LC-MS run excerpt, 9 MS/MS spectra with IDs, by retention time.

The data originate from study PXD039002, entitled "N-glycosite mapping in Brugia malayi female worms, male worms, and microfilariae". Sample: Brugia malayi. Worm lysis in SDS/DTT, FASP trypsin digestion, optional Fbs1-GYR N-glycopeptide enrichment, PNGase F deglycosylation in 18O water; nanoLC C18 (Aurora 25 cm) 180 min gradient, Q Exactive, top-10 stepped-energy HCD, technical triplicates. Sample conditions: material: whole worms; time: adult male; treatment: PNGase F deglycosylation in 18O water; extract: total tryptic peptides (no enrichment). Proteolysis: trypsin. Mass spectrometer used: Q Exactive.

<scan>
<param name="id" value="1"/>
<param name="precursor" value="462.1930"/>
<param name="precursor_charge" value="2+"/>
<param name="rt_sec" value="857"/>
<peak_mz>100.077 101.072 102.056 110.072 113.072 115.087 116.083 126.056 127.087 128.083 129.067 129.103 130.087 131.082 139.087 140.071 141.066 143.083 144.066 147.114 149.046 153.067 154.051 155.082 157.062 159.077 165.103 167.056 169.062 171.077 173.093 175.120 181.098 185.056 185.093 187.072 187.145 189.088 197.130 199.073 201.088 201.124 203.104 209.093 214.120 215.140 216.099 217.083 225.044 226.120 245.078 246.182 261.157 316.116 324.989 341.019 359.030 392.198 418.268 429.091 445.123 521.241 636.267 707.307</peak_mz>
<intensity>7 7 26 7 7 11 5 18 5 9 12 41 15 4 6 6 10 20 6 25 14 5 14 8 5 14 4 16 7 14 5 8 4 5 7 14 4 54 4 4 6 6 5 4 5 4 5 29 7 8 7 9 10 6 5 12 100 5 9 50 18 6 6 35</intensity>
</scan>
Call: SEADEMNK (99%)
Chemical formula: C35H58N10O17S
Monoisotopic mass: 922.3702 Da
Backbone bonds with an ion: 6 of 7
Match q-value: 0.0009
Peak annotations:
y1	147.114
y2	261.157
y3	392.198
y4	521.241
y5	636.267
y6	707.307
b2	217.083
y1-18	129.103
y1-17	130.087
b2-18	199.073
a2	189.088
int EAD	316.116
immonium E	102.056

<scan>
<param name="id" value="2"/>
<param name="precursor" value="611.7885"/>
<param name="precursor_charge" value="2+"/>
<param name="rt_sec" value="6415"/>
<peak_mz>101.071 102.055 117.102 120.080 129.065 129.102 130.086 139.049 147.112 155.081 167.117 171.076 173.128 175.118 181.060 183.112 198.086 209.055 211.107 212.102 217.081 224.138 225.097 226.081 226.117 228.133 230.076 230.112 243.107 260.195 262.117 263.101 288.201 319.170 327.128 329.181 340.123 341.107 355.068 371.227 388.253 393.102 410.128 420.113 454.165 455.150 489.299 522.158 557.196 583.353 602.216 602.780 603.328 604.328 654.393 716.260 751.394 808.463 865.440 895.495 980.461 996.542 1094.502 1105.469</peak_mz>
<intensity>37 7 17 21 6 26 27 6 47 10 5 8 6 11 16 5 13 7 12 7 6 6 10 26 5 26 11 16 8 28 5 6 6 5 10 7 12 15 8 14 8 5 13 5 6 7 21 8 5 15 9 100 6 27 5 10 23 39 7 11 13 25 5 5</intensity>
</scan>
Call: QNDNFDTQLK (99%)
Chemical formula: C51H79N15O20
Monoisotopic mass: 1221.5626 Da
Backbone bonds with an ion: 9 of 9
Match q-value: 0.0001
Peak annotations:
y1	147.112
y2	260.195
y3	388.253
y4	489.299
y5	604.328
y6	751.394
y7	865.440
y8	980.461
y9	1094.502
b2	243.107
y1-18	129.102
y1-17	130.086
y3-17	371.227
b2-18	225.097
b2-17	226.081
b3-18	340.123
b3-17	341.107
b4-18	454.165
b4-17	455.150
b5-17	602.216
b6-18	716.260
a1	101.071
precursor-18^2	602.780
int TQ-18	212.102
int DT	217.081
int ND	230.076
int TQ	230.112
int NF	262.117
int FD	263.101
immonium F	120.080
Further peaks fit a co-eluting peptide: VQTSPGAPPTLR (2+), giving y1 175.118, b2 228.133, y2 288.201, b3 329.181, y5 583.353, y6 654.393, y8 808.463, y9 895.495, y10 996.542

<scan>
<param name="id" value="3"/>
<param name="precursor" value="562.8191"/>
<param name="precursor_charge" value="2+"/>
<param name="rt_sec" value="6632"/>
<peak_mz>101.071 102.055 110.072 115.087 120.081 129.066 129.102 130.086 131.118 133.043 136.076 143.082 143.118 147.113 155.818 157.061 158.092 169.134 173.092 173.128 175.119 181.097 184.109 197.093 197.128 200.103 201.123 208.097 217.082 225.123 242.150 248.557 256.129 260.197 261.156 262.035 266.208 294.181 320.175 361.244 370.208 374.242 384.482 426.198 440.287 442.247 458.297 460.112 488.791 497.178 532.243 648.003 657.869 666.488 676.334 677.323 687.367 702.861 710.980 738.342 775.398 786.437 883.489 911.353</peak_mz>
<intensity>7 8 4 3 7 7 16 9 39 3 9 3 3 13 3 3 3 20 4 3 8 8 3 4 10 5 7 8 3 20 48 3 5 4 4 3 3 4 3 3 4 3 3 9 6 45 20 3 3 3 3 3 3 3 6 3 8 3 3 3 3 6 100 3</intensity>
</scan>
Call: LQPVNDPTLK (99%)
Chemical formula: C50H85N13O16
Monoisotopic mass: 1123.6237 Da
Backbone bonds with an ion: 7 of 9
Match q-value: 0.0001
Peak annotations:
y1	147.113
y2	260.197
y3	361.244
y4	458.297
y6	687.367
y7	786.437
y8	883.489
y8^2	442.247
b2	242.150
y1-18	129.102
y1-17	130.086
y4-18	440.287
b2-17	225.123
int PV-28	169.134
int PV	197.128
int PVND	426.198
immonium Q	101.071

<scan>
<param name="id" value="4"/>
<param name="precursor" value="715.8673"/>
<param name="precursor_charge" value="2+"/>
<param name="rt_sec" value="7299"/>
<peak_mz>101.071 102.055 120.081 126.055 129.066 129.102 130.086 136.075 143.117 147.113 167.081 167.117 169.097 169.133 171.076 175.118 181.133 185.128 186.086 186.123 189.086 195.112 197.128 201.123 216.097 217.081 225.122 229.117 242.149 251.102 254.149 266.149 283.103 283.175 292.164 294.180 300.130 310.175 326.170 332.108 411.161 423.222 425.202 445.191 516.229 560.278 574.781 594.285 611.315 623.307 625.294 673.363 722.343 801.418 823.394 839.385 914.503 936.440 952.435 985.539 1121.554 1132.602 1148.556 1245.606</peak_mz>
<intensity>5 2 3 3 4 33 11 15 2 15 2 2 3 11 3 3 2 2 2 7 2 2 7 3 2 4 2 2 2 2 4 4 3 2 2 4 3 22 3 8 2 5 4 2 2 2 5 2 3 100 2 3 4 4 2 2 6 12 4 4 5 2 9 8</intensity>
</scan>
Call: GKPPVENGQVDYK (99%)
Chemical formula: C63H99N17O21
Monoisotopic mass: 1429.7201 Da
Backbone bonds with an ion: 7 of 12
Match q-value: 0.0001
Peak annotations:
y1	147.113
y2	310.175
y3	425.202
y7	823.394
y8	952.435
y10	1148.556
y10^2	574.781
y11	1245.606
y11^2	623.307
b2	186.123
b3	283.175
b11	1121.554
y1-18	129.102
y1-17	130.086
y2-18	292.164
b2-17	169.097
b3-17	266.149
int PP-28	167.117
int PV-28	169.133
int GQ	186.086
int PP	195.112
int PV	197.128
int VE-28	201.123
int VE	229.117
int PPV	294.180
int NGQ	300.130
int PVE	326.170
int PPVE	423.222
int PPVENG	594.285
int PVENGQ	625.294
immonium Q	101.071
immonium E	102.055
immonium Y	136.075

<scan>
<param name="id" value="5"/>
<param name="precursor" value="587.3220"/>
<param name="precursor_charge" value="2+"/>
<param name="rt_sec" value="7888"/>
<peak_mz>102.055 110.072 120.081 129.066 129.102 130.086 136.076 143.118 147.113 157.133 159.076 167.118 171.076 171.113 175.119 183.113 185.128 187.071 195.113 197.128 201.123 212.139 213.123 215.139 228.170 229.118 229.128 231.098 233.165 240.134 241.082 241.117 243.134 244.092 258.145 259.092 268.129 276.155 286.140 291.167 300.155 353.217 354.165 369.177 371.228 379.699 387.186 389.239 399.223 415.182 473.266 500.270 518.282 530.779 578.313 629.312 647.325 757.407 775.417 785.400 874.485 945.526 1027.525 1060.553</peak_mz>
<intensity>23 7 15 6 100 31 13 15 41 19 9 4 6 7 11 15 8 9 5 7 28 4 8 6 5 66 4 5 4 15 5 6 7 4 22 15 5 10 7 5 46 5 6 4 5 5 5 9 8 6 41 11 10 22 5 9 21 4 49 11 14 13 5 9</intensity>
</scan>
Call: LDAVKEELEK (99%)
Chemical formula: C51H88N12O19
Monoisotopic mass: 1172.6289 Da
Backbone bonds with an ion: 9 of 9
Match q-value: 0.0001
Peak annotations:
y1	147.113
y2	276.155
y3	389.239
y4	518.282
y5	647.325
y6	775.417
y7	874.485
y8	945.526
y8^2	473.266
y9	1060.553
y9^2	530.779
b2	229.118
b3	300.155
b4	399.223
b7	785.400
b9	1027.525
y1-18	129.102
y1-17	130.086
y2-18	258.145
y3-18	371.228
y4-18	500.270
y5-18	629.312
y6-18	757.407
y6-17^2	379.699
a2	201.123
precursor-18^2	578.313
int AV-28	143.118
int DA-28	159.076
int AV	171.113
int DA	187.071
int EL-28	215.139
int VK	228.170
int EE-28	231.098
int EE-18	241.082
int EL	243.134
int EE	259.092
int DAV	286.140
int KEE-18	369.177
int KEE	387.186
immonium E	102.055

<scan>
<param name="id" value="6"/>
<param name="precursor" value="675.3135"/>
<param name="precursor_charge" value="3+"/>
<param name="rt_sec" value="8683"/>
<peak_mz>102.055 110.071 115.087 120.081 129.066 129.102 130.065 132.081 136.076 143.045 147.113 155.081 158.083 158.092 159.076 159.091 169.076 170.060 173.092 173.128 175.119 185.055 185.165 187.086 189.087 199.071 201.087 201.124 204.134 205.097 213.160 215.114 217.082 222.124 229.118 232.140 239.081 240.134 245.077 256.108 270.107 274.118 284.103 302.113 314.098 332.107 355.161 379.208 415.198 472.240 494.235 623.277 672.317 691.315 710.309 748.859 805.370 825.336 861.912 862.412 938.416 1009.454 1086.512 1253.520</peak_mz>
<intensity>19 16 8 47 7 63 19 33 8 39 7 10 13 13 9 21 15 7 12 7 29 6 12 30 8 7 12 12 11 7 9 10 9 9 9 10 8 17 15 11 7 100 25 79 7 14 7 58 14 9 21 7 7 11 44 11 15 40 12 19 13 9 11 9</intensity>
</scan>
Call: DWIVEKDEALDSEDFGR (99%)
Chemical formula: C88H130N22O33
Monoisotopic mass: 2022.9171 Da
Backbone bonds with an ion: 13 of 16
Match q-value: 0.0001
Peak annotations:
y1	175.119
y2	232.140
y3	379.208
y4	494.235
y5	623.277
y6	710.309
y7	825.336
y8	938.416
y9	1009.454
y11	1253.520
y12^2	691.315
y14^2	805.370
y15^2	861.912
b2	302.113
b3	415.198
b9	1086.512
y1-17	158.092
y2-17	215.114
b2-18	284.103
a2	274.118
int EA-28	173.092
int IV-28	185.165
int SE-28	189.087
int SE-18	199.071
int EA	201.087
int VE-28	201.124
int FG	205.097
int IV	213.160
int SE	217.082
int VE	229.118
int DE	245.077
int DSE-18	314.098
int DSE	332.107
int VEKD	472.240
immonium E	102.055
immonium F	120.081
immonium W	159.091
y15^2 iso1	862.412

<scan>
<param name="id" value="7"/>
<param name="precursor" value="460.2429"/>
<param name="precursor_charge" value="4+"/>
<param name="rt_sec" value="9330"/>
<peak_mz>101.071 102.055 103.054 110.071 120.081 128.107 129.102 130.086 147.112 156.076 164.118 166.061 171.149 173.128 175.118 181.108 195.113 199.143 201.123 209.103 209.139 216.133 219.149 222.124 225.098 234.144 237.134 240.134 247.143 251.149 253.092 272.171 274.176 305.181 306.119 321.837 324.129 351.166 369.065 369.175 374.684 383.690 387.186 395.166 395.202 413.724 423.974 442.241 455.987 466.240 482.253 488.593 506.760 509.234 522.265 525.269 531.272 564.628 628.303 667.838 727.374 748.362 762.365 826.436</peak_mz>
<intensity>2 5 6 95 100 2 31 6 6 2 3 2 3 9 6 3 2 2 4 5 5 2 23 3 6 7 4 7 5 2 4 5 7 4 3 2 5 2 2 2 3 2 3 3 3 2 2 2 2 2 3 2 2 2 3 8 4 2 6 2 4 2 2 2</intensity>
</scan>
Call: FVEKEEIHVVADHASK (99%)
Chemical formula: C82H128N22O26
Monoisotopic mass: 1836.9370 Da
Backbone bonds with an ion: 11 of 15
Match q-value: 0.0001
Peak annotations:
y1	147.112
y2	234.144
y3	305.181
y4	442.241
y6	628.303
y7	727.374
y8	826.436
y8^2	413.724
y9^2	482.253
y9^3	321.837
y12^2	667.838
y14^3	531.272
b2	247.143
b6	762.365
b8^2	506.760
b12^3	466.240
y1-18	129.102
y1-17	130.086
y2-18	216.133
a2	219.149
precursor-17^4	455.987
int VV-28	171.149
int HA-28	181.108
int VV	199.143
int HA	209.103
int HV-28	209.139
int DH-28	225.098
int HV	237.134
int IH	251.149
int DH	253.092
int ADH	324.129
int EKE-18	369.175
int EKE	387.186
int ADHA	395.166
int EEIH	509.234
immonium E	102.055
immonium H	110.071
immonium F	120.081

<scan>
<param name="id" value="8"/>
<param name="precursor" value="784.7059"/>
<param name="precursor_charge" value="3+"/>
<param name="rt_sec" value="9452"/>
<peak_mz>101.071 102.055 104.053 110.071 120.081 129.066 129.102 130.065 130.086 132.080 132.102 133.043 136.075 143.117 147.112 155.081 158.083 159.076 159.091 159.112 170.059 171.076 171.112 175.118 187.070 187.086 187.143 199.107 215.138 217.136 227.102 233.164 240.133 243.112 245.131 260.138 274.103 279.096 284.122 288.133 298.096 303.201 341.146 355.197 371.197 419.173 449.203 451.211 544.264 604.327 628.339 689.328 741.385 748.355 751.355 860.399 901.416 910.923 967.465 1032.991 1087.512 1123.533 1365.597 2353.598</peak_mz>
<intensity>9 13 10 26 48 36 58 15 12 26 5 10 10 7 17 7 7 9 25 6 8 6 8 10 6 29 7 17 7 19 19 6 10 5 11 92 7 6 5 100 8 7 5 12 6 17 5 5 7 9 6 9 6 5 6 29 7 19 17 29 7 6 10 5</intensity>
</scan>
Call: TWMITPEKYDSVC(+57.02)HTAEGVK (99%)
Chemical formula: C103H158N26O33S2
Monoisotopic mass: 2351.0926 Da
Backbone bonds with an ion: 11 of 19
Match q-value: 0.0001
Peak annotations:
y1	147.112
y3	303.201
y6	604.327
y7	741.385
y7^2	371.197
y8	901.416
y8^2	451.211
y10	1087.512
y10^2	544.264
y12	1365.597
y15^2	860.399
y16^2	910.923
y17^2	967.465
y18^2	1032.991
b2	288.133
b3	419.173
y1-18	129.102
y1-17	130.086
a2	260.138
int EG-28	159.076
int TP-28	171.112
int EG	187.070
int IT-28	187.143
int TP	199.107
int IT	215.138
int MI-28	217.136
int PE	227.102
int MI	245.131
int YD	279.096
int C(+57.02)H	298.096
int PEK	355.197
immonium E	102.055
immonium M	104.053
immonium H	110.071
immonium C(cam)	133.043
immonium Y	136.075
immonium W	159.091

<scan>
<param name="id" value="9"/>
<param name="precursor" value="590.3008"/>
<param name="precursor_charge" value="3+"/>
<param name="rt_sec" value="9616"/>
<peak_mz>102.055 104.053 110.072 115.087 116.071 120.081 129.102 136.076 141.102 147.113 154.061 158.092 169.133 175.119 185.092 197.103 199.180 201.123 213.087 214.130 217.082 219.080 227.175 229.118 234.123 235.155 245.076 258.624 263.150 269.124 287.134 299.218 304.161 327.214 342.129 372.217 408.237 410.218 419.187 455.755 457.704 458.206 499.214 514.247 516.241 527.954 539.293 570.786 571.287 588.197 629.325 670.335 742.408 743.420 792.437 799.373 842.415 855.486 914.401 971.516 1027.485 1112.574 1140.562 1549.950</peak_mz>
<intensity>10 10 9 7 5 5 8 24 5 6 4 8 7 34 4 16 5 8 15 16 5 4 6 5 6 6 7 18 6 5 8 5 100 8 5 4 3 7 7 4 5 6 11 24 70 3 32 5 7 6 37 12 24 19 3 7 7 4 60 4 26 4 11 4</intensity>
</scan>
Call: GRIPDMEDLLLPDER (99%)
Chemical formula: C75H125N21O26S
Monoisotopic mass: 1767.8825 Da
Backbone bonds with an ion: 12 of 14
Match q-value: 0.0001
Peak annotations:
y1	175.119
y2	304.161
y3	419.187
y4	516.241
y4^2	258.624
y5	629.325
y6	742.408
y7	855.486
b2	214.130
b3	327.214
b5	539.293
b6	670.335
b7	799.373
b8	914.401
b8^2	457.704
b9	1027.485
b9^2	514.247
b10	1140.562
b10^2	570.786
y1-17	158.092
y2-17	287.134
y4-17	499.214
b2-17	197.103
a3	299.218
a10	1112.574
int PD-28	185.092
int LL-28	199.180
int DL-28	201.123
int PD	213.087
int ED-28	217.082
int LL	227.175
int DL	229.118
int ED	245.076
int PDE	342.129
int PDMED	588.197
immonium E	102.055
immonium M	104.053
b8^2 iso1	458.206